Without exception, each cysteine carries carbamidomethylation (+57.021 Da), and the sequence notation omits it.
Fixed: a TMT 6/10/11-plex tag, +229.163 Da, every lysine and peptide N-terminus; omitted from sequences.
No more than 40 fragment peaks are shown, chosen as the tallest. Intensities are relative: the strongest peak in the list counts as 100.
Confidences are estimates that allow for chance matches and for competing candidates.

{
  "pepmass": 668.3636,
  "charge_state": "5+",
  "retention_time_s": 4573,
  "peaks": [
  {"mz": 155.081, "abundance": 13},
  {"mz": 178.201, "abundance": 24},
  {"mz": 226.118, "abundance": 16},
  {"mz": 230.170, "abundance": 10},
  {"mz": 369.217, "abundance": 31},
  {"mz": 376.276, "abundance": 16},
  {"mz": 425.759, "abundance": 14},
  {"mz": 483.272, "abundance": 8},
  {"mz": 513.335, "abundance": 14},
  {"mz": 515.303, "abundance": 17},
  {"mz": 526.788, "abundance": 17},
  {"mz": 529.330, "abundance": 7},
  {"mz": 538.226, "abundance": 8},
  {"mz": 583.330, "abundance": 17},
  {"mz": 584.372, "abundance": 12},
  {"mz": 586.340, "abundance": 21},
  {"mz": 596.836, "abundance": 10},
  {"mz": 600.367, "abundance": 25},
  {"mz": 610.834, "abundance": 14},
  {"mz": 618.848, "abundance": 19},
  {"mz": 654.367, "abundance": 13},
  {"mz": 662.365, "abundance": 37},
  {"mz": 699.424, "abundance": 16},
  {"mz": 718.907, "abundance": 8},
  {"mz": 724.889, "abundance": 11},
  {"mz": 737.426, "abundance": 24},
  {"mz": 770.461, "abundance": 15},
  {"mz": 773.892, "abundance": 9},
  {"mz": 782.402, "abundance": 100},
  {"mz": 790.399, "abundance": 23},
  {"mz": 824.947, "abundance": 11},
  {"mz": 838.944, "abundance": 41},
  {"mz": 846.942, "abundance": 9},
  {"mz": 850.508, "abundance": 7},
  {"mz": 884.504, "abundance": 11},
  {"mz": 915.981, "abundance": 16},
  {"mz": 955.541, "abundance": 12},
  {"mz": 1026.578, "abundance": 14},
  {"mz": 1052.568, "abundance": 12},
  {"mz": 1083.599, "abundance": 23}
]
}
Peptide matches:
1. VADALANAAGHLDDLPGALSALSDLH(ox)AHK, low
2. VADALANAAGHLDDLPGALSALSDLHAH(ox)K, very low
Precursor neutral mass: 3336.782 Da
Labelled peaks for the first candidate:
155.081 → int. PG
226.118 → int. PGA
230.170 → cleaved tag
369.217 → y4²⁺
376.276 → y1
425.759 → y5²⁺
483.272 → y6²⁺
513.335 → y2
515.303 → b3
526.788 → y7²⁺
583.330 → y8²⁺
584.372 → y3
586.340 → b4
610.834 → b11²⁺
618.848 → y9²⁺
662.365 → y10²⁺
699.424 → b5
718.907 → y11²⁺
724.889 → b13²⁺
737.426 → y4
770.461 → b6
773.892 → b14-NH3²⁺
782.402 → b14²⁺
838.944 → b15²⁺
850.508 → y5
884.504 → b7
915.981 → b17²⁺
955.541 → b8
1026.578 → b9
1052.568 → y7
1083.599 → b10

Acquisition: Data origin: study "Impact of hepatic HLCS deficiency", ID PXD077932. The sample was prepared from Mus musculus. Sample details: run type: fraction series; material: liver; genotype: Hlcs floxed; time: 24 h fasted; tmt mix: eGFP-injected control and iCre-injected Hlcs liver knockout; fraction: 11. Digestion was done with trypsin. Fragmentation by HCD; spectra measured on Orbitrap Fusion Lumos.